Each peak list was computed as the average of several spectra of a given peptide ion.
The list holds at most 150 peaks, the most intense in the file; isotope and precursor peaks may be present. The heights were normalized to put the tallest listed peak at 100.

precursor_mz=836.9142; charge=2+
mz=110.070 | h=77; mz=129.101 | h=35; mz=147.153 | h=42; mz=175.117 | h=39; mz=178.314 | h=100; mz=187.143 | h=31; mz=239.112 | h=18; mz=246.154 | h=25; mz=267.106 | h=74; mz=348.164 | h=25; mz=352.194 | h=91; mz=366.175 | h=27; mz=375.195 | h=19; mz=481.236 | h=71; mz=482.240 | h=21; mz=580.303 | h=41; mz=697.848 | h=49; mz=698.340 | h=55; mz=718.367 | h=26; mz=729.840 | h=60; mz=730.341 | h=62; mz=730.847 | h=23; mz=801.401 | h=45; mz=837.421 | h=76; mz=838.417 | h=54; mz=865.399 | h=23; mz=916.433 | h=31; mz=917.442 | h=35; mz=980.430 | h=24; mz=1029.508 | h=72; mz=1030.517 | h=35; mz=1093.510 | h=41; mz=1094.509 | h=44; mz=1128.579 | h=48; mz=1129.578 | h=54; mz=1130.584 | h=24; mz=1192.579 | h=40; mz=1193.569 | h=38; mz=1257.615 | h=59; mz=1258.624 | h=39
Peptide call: TIHEVLDM[+15.9949]TIEEAR
Match confidence: 0.99
Not ruled out: none
PTMs: oxidation on M8
Chemical formula: C70H117N19O26S
Backbone bonds with an ion: 10 of 13
Residues the ladder does not order: T1-I2, T9-E11
Assigned peaks: y1 at 175.117; y2 at 246.154; y3 at 375.195; y6 at 718.367; y7 at 865.399; y8 at 980.430; y9 at 1093.510; y10 at 1192.579; y12(2+) at 729.840; b3 at 352.194; b4 at 481.236; b5 at 580.303; y7-CH4SO at 801.401; y8-CH4SO at 916.433; y9-CH4SO at 1029.508; y10-CH4SO at 1128.579; y11-CH4SO at 1257.615; y12-CH4SO(2+) at 697.848; a2 at 187.143; HE-CO internal at 239.112; HE internal at 267.106; HEV-H2O internal at 348.164; HEV internal at 366.175; immonium H at 110.070; b4 13C at 482.240; y12-CH4SO(2+) 13C at 698.340; y12(2+) 13C at 730.341; y12(2+) 13C2 at 730.847; y8-CH4SO 13C at 917.442; y9-CH4SO 13C at 1030.517; y9 13C at 1094.509; y10-CH4SO 13C at 1129.578; y10-CH4SO 13C2 at 1130.584; y10 13C at 1193.569; y11-CH4SO 13C at 1258.624

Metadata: The sample is from Escherichia coli. The fragmentation method was HCD.